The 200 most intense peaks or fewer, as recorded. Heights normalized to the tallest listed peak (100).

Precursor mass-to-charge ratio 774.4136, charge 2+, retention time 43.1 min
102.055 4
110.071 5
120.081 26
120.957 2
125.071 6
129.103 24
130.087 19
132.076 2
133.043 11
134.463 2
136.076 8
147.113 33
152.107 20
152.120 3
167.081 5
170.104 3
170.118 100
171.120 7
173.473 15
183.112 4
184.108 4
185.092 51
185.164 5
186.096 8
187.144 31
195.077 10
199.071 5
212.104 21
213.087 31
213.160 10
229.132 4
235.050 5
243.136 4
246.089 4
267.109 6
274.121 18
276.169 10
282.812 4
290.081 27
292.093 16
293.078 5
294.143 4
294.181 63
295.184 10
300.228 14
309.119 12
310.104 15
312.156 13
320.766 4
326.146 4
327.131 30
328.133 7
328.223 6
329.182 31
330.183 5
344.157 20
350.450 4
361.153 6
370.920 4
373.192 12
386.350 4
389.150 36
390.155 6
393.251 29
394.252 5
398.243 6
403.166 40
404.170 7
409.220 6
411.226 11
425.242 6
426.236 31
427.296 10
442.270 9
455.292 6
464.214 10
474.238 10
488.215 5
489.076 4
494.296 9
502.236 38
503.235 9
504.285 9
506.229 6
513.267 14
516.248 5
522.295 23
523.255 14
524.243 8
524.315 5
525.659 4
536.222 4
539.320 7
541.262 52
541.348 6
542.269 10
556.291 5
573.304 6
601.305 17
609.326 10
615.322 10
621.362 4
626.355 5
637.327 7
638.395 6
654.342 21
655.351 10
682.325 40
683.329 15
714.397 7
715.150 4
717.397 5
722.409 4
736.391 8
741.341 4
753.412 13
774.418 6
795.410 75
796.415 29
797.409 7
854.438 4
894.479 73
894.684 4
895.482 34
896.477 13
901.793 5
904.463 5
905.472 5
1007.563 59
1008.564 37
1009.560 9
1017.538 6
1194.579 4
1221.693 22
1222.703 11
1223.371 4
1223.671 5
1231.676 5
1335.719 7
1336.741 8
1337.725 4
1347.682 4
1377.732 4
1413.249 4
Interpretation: DPNK[hydroxyisobutyryl]LVLC[Carbamidomethyl]EVFK [0.90]
Modifications: hydroxyisobutyrylation on K4 and carbamidomethylation on C8
Molecular formula: C70H114N16O21S
Error: +4.0 ppm
Intensity explained: 69%
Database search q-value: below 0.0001
Order not fixed by the main ion series: D1-P2
Assigned peaks: 102.06 [E immonium]; 120.08 [F immonium]; 129.10 [y1-H2O+]; 130.09 [y1-NH3+]; 133.04 [C(cam) immonium]; 147.11 [y1+]; 184.11 [int(PN-CO)]; 185.09 [a2+]; 185.16 [int(LV-CO)]; 186.10 [a2+ 13C]; 195.08 [b2-H2O+]; 212.10 [int(PN)]; 213.09 [b2+]; 213.16 [int(LV)]; 274.12 [int(LC[Carbamidomethyl])]; 276.17 [y2-H2O+]; 290.08 [int(C[Carbamidomethyl]E)]; 294.18 [y2+]; 295.18 [y2+ 13C]; 300.23 [int(K[hydroxyisobutyryl]L-CO)]; 309.12 [b3-H2O+]; 310.10 [b3-NH3+]; 327.13 [b3+]; 328.13 [b3+ 13C]; 328.22 [int(K[hydroxyisobutyryl]L)]; 329.18 [int(NK[hydroxyisobutyryl])]; 330.18 [int(NK[hydroxyisobutyryl]) 13C]; 373.19 [int(VLC[Carbamidomethyl])]; 389.15 [int(C[Carbamidomethyl]EV)]; 390.16 [int(C[Carbamidomethyl]EV) 13C]; 393.25 [y3+]; 394.25 [y3+ 13C]; 403.17 [int(LC[Carbamidomethyl]E)]; 404.17 [int(LC[Carbamidomethyl]E) 13C]; 425.24 [b7-NH3++]; 426.24 [int(PNK[hydroxyisobutyryl])]; 442.27 [int(NK[hydroxyisobutyryl]L)]; 502.24 [int(VLC[Carbamidomethyl]E)]; 503.24 [int(VLC[Carbamidomethyl]E) 13C]; 504.29 [y8++]; 513.27 [a4+]; 522.30 [y4+]; 523.26 [b4-H2O+]; 536.22 [int(C[Carbamidomethyl]EVF)]; 539.32 [int(PNK[hydroxyisobutyryl]L)]; 541.26 [b4+]; 542.27 [b4+ 13C]; 626.36 [a5+]; 637.33 [b5-NH3+]; 654.34 [b5+]; 655.35 [b5+ 13C]; 682.33 [y5+]; 683.33 [y5+ 13C]; 736.39 [b6-NH3+]; 753.41 [b6+]; 774.42 [precursor++]; 795.41 [y6+]; 796.42 [y6+ 13C]; 894.48 [y7+]; 895.48 [y7+ 13C]; 896.48 [y7+ 13C2]; 1007.56 [y8+]; 1008.56 [y8+ 13C]; 1009.56 [y8+ 13C2]; 1221.69 [y9+]; 1222.70 [y9+ 13C]

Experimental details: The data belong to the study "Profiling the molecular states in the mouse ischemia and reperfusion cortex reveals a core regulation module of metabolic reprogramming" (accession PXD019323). Source organism: Mus musculus. For digestion, trypsin was used. Mass spectrometer Q Exactive Plus, fragmentation HCD.